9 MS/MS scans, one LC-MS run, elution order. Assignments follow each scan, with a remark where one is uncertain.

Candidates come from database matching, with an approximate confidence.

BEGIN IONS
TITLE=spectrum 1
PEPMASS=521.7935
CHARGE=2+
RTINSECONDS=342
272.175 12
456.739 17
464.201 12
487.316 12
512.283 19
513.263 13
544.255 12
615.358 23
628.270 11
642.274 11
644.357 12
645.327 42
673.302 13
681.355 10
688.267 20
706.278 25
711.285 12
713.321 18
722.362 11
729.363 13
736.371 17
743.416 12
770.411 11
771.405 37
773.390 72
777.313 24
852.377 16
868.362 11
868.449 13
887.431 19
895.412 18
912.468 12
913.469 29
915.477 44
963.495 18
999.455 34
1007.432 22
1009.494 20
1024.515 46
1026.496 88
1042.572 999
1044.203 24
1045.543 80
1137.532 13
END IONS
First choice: IRQASSQPR (probable)
Theoretical neutral mass: 1041.5679 Da
Mass error: +4.3 ppm
Backbone bonds with an ion: 4 of 8
Source protein: Endophilin-A1 (Sh3gl2, Q62420)
Peak identities:
272.175: y2 +PR
645.327: y6
773.390: y7 +Q
771.405: b7
868.449: b8 +P
912.468: y8-NH3
456.739: y8-NH3^2
743.416: a7
1042.572: p

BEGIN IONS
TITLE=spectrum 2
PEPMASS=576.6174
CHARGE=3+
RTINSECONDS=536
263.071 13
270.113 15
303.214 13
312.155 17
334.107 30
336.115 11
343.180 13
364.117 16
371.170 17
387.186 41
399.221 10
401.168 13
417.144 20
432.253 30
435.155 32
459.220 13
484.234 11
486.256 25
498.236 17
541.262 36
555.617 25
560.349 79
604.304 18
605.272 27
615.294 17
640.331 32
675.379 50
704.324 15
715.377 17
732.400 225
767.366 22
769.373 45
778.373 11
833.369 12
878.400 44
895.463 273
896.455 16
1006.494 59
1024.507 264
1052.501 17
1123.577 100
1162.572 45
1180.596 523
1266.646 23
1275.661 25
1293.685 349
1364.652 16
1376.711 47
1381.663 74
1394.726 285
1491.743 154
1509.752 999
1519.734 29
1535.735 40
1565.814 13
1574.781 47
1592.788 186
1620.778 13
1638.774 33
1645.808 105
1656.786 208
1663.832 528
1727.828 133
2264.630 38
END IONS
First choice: AM[+15.9949]DTLGVEYGDKERK (confident)
Theoretical neutral mass: 1726.8196 Da
Mass error: +6.2 ppm
Backbone bonds with an ion: 13 of 14
Source protein: Guanine nucleotide-binding protein G(o) subunit alpha (Gnao1, P18872)
Peak identities:
303.214: y2 +RK
432.253: y3 +E
560.349: y4 +K
675.379: y5 +D
732.400: y6 +G
895.463: y7 +Y
1024.507: y8 +E
1123.577: y9 +V
1180.596: y10 +G
1293.685: y11 +L
1394.726: y12 +T
1509.752: y13 +D
1656.786: y14 +M[+15.9949]
334.107: b3 +AM[+15.9949]D
435.155: b4 +T
704.324: b7 +LGV
833.369: b8 +E
715.377: y6-NH3
1006.494: y8-H2O
1275.661: y11-H2O
1376.711: y12-H2O
1491.743: y13-H2O
1592.788: y14-CH4SO
1638.774: y14-H2O
417.144: b4-H2O
541.262: b6-CH4SO
640.331: b7-CH4SO
769.373: b8-CH4SO
1727.828: p
263.071: internal-M[+15.9949]D
364.117: internal-M[+15.9949]DT
387.186: internal-DTLG
399.221: internal-LGVE

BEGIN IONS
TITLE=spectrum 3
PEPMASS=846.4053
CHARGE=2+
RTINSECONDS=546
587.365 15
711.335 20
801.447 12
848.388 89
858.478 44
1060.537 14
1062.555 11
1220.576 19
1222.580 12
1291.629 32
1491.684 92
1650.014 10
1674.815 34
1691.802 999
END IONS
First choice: SLAEAC[+57.0215]SDGDVNAVRK (probable)
Theoretical neutral mass: 1690.7944 Da
Mass error: +0.9 ppm
Backbone bonds with an ion: 7 of 15
Peak identities:
587.365: y5
801.447: y7 +DV
858.478: y8 +G
1060.537: y10 +SD
1220.576: y11 +C[+57.0215]
1291.629: y12 +A
1491.684: y14 +AE
1691.802: p

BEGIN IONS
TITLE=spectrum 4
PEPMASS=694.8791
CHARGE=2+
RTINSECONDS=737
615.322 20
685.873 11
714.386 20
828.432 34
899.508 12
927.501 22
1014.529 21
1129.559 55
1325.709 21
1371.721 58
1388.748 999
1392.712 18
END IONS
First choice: RSTGVNVNVSDLK (probable)
Theoretical neutral mass: 1387.7419 Da
Mass error: +1.2 ppm
Backbone bonds with an ion: 6 of 12
Source protein: Lysophospholipase D GDPD1 (Gdpd1, Q9CRY7)
Peak identities:
615.322: b6
714.386: b7 +V
828.432: b8 +N
927.501: b9 +V
1014.529: b10 +S
1129.559: b11 +D
899.508: a9
685.873: p-H2O^2
1388.748: p

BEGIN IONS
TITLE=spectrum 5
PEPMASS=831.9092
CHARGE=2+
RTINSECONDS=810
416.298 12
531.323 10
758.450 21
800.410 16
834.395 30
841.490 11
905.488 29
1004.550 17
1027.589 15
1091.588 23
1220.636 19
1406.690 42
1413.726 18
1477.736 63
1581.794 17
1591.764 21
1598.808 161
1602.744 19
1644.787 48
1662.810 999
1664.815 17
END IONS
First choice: ANAGEESVM[+15.9949]NLDKLR (confident)
Theoretical neutral mass: 1661.8043 Da
Mass error: -0.3 ppm
Backbone bonds with an ion: 10 of 14
Source protein: Succinate dehydrogenase [ubiquinone] flavoprotein subunit, mitochondrial (Sdha, Q8K2B3)
Peak identities:
416.298: y3 +KLR
531.323: y4 +D
758.450: y6 +NL
905.488: y7 +M[+15.9949]
1004.550: y8 +V
1091.588: y9 +S
1220.636: y10 +E
1406.690: y12 +GE
1477.736: y13 +A
1591.764: y14 +N
841.490: y7-CH4SO
1027.589: y9-CH4SO
1413.726: y13-CH4SO
1662.810: p

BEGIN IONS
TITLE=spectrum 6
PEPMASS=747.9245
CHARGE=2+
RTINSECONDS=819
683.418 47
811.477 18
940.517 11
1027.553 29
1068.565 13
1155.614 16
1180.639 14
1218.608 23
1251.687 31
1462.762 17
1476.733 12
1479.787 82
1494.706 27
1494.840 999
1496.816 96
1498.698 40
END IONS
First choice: YRPPPQTNLLAPK (possible)
Peak identities:
1180.639: b10
1251.687: b11 +A
1494.840: p

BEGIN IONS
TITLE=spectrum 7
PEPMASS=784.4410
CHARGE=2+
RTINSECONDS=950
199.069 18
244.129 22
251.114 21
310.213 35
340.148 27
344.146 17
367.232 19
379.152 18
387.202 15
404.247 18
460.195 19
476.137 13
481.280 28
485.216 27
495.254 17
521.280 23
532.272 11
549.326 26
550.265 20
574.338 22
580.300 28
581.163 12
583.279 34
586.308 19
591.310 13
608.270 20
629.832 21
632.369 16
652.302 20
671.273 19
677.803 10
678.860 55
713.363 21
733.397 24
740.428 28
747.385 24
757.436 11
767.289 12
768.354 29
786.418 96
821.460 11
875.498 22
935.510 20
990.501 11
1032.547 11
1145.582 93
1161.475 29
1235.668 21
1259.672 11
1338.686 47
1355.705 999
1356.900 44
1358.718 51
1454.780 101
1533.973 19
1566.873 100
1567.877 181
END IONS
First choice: LVPLGVNQDLDKEK (confident)
Theoretical neutral mass: 1566.8617 Da
Mass error: +3.6 ppm
Backbone bonds with an ion: 8 of 13
Source protein: Peregrin (Brpf1, B2RRD7)
Peak identities:
404.247: y3 +KEK
632.369: y5 +LD
747.385: y6 +D
495.254: y8^2 +NQ
1145.582: y10 +GV
629.832: y11^2 +L
1355.705: y12 +P
1454.780: y13 +V
310.213: b3 +LVP
1338.686: y12-NH3
244.129: internal-DK
344.146: internal-DLD
367.232: internal-VPLG

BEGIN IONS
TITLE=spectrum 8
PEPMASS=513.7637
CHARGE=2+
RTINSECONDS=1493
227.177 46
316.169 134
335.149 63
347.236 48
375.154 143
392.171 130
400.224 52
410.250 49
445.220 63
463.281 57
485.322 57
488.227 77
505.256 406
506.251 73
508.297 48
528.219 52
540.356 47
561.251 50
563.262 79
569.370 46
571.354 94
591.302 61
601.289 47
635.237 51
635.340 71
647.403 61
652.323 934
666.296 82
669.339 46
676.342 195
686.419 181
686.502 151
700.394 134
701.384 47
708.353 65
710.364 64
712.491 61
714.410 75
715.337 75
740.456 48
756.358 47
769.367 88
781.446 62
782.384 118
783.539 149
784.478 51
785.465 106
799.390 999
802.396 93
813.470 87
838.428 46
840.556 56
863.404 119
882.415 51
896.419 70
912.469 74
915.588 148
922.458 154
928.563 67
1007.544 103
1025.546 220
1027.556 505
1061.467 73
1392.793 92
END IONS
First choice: NLFFLGC[+57.0215]R (confident)
Theoretical neutral mass: 1025.5117 Da
Mass error: +1.1 ppm
Backbone bonds with an ion: 6 of 7
Source protein: Transmembrane protein 121B (Tmem121b, Q99MX7)
Peak identities:
335.149: y2 +C[+57.0215]R
392.171: y3 +G
505.256: y4 +L
652.323: y5 +F
799.390: y6 +F
912.469: y7 +L
488.227: y4-NH3

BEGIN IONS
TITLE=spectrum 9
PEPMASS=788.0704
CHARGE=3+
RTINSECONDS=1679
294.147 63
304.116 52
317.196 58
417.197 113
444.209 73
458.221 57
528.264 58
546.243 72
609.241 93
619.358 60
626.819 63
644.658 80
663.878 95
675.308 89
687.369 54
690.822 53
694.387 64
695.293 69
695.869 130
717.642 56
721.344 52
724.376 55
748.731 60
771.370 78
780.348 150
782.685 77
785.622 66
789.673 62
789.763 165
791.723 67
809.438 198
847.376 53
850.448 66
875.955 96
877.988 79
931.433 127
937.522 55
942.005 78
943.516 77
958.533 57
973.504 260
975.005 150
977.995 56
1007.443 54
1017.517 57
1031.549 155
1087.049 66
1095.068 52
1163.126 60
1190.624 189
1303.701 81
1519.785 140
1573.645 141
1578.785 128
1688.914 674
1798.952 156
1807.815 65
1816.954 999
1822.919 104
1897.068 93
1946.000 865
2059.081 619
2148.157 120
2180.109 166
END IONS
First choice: SSEIEQAVQSLDRNGIDLLM[+15.9949]K (probable)
Theoretical neutral mass: 2361.1846 Da
Mass error: +2.0 ppm
Backbone bonds with an ion: 9 of 20
Source protein: Actin-related protein 2/3 complex subunit 5-like protein (Arpc5l, Q9D898)
Peak identities:
294.147: y2 +M[+15.9949]K
1190.624: y10
1303.701: y11 +L
695.869: y12^2 +S
809.438: y14^2 +VQ
1688.914: y15 +A
1816.954: y16 +Q
1946.000: y17 +E
973.504: y17^2
2059.081: y18 +I
304.116: b3 +SSE
417.197: b4 +I
546.243: b5 +E
687.369: y12-NH3^2
1798.952: y16-H2O
444.209: internal-QSLD

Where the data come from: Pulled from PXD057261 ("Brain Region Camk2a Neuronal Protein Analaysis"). The sample material stems from Mus musculus. Camk2a+ excitatory neurons in mice were labelled in vivo with a cell-type-specific BONCAT tool (mutant PheRS expressed under Camk2a-Cre), brain regions were dissected, and labelled nascent proteins were enriched and analysed by LC-MS. These runs compare cortex from a BONCAT transgenic mouse with a wild-type background control to identify labelled neuronal proteins. Conditions of this sample: extract: BONCAT-labelled protein enrichment (DBCO beads). The protease here was trypsin. Instrument | timsTOF Pro.